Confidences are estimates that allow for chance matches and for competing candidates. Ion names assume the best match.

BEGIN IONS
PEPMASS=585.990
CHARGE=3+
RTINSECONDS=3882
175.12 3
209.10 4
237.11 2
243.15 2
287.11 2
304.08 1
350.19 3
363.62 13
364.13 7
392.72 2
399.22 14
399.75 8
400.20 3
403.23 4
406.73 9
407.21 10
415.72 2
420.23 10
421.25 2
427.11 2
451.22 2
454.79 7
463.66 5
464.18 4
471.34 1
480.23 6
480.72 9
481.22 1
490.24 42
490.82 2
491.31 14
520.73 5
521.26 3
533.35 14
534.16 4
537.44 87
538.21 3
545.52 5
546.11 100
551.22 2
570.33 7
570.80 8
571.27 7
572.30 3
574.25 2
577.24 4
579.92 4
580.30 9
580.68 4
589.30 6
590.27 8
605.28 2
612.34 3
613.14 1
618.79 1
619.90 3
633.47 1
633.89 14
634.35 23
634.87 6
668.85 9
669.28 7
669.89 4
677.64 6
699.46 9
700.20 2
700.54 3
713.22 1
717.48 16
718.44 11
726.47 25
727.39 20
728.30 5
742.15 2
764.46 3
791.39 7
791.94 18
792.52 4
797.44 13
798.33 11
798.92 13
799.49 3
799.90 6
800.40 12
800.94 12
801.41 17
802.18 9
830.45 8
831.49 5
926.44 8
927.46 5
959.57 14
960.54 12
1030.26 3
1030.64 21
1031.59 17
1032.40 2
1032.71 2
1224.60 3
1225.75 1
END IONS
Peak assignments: 175.12 = y1+ +R, 403.23 = y3+ +VE, 490.24 = y4+ +S, 589.30 = y5+ +V, 726.47 = y6+ +H, 363.62 = y6++, 797.44 = y7+ +A, 399.22 = y7++, 926.44 = y8+ +E, 420.23 = b1+ +[TMTpro]-D, 533.35 = b2+ +L, 717.48 = b4+ +PS, 830.45 = b5+ +L, 959.57 = b6+ +E, 480.72 = b6++, 1030.64 = b7+ +A, 634.35 = b9++ +HV, 699.46 = b4-H2O+, 580.30 = precursor-H2O+++, 421.25 = b1+ isotope, 534.16 = b2+ isotope, 831.49 = b5+ isotope, 927.46 = y8+ isotope, 1031.59 = b7+ isotope
First choice: [TMTpro]-DLPSLEAHVSVER
Match probability: 99%
Could also be: none
Elemental formula: C70[13C]7H127N19[15N]2O25
Monoisotopic mass: 1754.9488 Da
Intensity explained: 33%
Protein's organism: Streptomyces formicae
Observed mass: 1754.948 Da
Residues whose order the peaks leave open: P3-S4, V11-E12

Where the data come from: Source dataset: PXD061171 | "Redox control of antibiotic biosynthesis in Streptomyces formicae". The specimen is from Streptomyces formicae. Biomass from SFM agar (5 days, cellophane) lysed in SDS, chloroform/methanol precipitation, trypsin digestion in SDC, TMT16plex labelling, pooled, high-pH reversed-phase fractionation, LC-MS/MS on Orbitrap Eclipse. Experimental condition: material: whole-cell biomass; medium: SFM agar; time: 5 days growth. Cleaved with trypsin. The spectra come from Orbitrap Eclipse, and fragmentation was by CID. Expect fragment mass errors of up to 0.5 m/z.